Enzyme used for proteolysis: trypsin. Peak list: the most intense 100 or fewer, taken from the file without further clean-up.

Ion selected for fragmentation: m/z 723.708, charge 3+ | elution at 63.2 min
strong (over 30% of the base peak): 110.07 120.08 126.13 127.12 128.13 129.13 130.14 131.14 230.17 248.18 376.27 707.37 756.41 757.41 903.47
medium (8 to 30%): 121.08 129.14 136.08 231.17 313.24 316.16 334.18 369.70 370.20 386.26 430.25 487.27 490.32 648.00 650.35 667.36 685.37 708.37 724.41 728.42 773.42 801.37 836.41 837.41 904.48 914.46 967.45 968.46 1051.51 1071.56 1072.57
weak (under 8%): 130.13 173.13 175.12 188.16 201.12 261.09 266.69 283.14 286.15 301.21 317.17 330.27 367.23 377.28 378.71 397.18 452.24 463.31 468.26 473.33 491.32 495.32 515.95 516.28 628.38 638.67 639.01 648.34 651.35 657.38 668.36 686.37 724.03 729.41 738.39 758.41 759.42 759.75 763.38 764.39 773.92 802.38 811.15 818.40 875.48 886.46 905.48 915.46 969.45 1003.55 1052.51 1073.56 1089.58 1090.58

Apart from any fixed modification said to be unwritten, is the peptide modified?
Yes, specifically a TMT 6/10/11-plex tag on the N-terminus, carbamidomethylation on C14 and a TMT 6/10/11-plex tag on K16.

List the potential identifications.
[TMT6plex]-AEGPTAFVSIMEGC[Carbamidomethyl]NK[TMT6plex]
Chance of being right: 99%

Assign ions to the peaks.
120.08 (Imm-F); 121.08 (Imm-F isotope); 126.13 (reporter ion); 127.12 (reporter ion); 128.13 (reporter ion); 129.13 (reporter ion); 129.14 (reporter ion); 130.13 (reporter ion); 130.14 (reporter ion); 131.14 (reporter ion); 173.13 (internal SI-CO); 201.12 (internal SI); 230.17 (cleaved tag); 231.17 (cleaved tag isotope); 261.09 (internal ME); 301.21 (b1); 376.27 (y1); 377.28 (y1 isotope); 430.25 (b2); 487.27 (b3); 490.32 (y2); 491.32 (y2 isotope); 516.28 (internal PTAFV); 650.35 (y3); 651.35 (y3 isotope); 657.38 (a5); 667.36 (b5-H2O); 668.36 (b5-H2O isotope); 685.37 (b5); 686.37 (b5 isotope); 707.37 (y4); 708.37 (y4 isotope); 728.42 (a6); 729.41 (a6 isotope); 738.39 (b6-H2O); 756.41 (b6); 757.41 (b6 isotope); 758.41 (b6 2nd isotope); 759.42 (b6 3rd isotope); 818.40 (y5-H2O); 836.41 (y5); 837.41 (y5 isotope); 875.48 (a7); 903.47 (b7); 904.48 (b7 isotope); 905.48 (b7 2nd isotope); 967.45 (y6); 968.46 (y6 isotope); 1071.56 (b9-H2O); 1072.57 (b9-H2O isotope); 1073.56 (b9-H2O 2nd isotope); 1089.58 (b9); 1090.58 (b9 isotope)

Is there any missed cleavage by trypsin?
Zero missed sites.

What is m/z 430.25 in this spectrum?
The annotation at m/z 430.25 is b2, which stands for the first 2 residues (AE), charge 1+.